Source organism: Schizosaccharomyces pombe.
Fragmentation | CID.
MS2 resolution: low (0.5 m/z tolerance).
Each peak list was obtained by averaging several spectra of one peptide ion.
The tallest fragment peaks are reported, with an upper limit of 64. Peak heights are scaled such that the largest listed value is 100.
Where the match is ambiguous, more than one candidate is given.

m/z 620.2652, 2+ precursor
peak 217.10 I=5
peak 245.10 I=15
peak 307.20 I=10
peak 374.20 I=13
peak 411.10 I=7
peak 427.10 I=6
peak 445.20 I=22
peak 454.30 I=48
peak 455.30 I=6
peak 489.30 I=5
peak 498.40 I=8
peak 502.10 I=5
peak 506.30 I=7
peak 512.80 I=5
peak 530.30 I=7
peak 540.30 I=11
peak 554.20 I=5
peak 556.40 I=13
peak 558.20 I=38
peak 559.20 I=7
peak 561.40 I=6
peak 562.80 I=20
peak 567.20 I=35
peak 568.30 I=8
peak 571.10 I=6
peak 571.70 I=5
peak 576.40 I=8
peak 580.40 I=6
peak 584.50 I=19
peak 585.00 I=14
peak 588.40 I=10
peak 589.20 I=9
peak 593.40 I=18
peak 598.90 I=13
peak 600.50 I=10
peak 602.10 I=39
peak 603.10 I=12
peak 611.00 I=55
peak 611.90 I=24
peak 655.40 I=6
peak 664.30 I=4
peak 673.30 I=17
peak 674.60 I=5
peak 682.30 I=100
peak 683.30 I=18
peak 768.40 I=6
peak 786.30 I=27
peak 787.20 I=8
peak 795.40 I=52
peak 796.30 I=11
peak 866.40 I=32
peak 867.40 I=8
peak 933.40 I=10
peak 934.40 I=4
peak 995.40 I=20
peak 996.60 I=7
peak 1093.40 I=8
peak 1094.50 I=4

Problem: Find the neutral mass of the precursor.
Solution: Result 1238.516 Da; calc: (m/z − 1.00728) × 2.

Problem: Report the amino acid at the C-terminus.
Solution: That is lysine (K).

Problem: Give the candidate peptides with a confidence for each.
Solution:
1) DEEALDIM(+15.99)C(+57.02)K: 99%

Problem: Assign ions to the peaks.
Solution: y2 307.20, y3 454.30, y4 567.20, y5 682.30, y6 795.40, y7 866.40, y8 995.40, y8^2+ 498.40, y9^2+ 562.80, b2 245.10, b3 374.20, b4 445.20, b5 558.20, b6 673.30, b7 786.30, b8 933.40, b9 1093.40, y5-H2O 664.30, y8-H2O^2+ 489.30, b4-H2O 427.10, b5-H2O 540.30, b6-H2O 655.40, b7-H2O 768.40, a2 217.10, a5 530.30, precursor-H2O^2+ 611.00, y3 isotope 455.30, b5 isotope 559.20, y4 isotope 568.30, y5 isotope 683.30, b7 isotope 787.20, y6 isotope 796.30, y7 isotope 867.40, b8 isotope 934.40, y8 isotope 996.60, b9 isotope 1094.50